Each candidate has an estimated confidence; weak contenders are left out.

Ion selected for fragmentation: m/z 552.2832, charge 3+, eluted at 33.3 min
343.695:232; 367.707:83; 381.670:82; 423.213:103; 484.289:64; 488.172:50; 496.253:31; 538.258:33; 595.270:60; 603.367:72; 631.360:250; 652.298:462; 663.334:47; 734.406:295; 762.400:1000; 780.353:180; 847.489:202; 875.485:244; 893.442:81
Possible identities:
1) VIRDFMIQGGDFEK: secure, 99%
Formula: C74H115N19O22S; Calculated monoisotopic mass: 1653.8185 Da; Precursor mass error: +5.6 ppm; Matched intensity: 82%; Backbone bonds with an ion: 7 of 13; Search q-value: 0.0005; From protein: Photosynthetic NDH subunit of lumenal location 5, chloroplastic (PNSL5, Q9ASS6); Protein positions: 145-158; Taxon: Arabidopsis thaliana; Observed mass: 1653.828 Da; Order taken from the database: V1-D4, D11-K14
Annotated peaks: b4 484.289, y4 538.258, y5 595.270, a5 603.367, b5 631.360, y6 652.298, a6 734.406, b6 762.400, y7 780.353, a7 847.489, b7 875.485, y8 893.442

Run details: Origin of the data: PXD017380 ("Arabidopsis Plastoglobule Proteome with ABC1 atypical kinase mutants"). Sampled organism(s): Arabidopsis thaliana. The sample: strain: Col-0; time: 2.5 weeks growth; medium: soil, 16 hour photoperiod. Cleaved with trypsin. The experiment used Q Exactive as its mass spectrometer.